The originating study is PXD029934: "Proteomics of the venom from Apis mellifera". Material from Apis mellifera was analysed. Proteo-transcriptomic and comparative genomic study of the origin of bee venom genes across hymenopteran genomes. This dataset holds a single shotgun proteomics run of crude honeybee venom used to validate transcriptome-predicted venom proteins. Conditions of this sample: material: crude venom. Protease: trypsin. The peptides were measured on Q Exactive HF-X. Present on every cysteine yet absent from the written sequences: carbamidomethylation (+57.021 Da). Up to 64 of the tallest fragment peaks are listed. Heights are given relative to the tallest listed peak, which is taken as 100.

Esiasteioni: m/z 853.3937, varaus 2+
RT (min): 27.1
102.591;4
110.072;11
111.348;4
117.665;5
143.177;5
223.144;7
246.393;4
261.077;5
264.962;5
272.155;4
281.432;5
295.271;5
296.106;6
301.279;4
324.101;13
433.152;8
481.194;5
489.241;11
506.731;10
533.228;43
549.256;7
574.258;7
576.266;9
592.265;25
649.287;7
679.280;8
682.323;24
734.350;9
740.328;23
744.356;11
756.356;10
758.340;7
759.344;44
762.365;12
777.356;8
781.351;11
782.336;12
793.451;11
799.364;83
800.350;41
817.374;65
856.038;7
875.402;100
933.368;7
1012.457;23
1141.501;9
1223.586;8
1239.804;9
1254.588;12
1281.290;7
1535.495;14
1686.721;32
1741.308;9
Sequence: CYKLEHPVTGCGER
Estimated probability: 0.90
Could also be: none found
Modifications: only the fixed ones | Molecular formula: C71H112N22O23S2 | Precursor error: +1.0 ppm | Matched intensity: 23% | Cleavages seen: 6 of 13 | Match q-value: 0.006
Peak annotations:
m/z 110.072: immonium H
m/z 296.106: a2
m/z 324.101: b2
m/z 506.731: y9++
m/z 679.280: y6
m/z 875.402: y8
m/z 1012.457: y9
m/z 1141.501: y10
m/z 1254.588: y11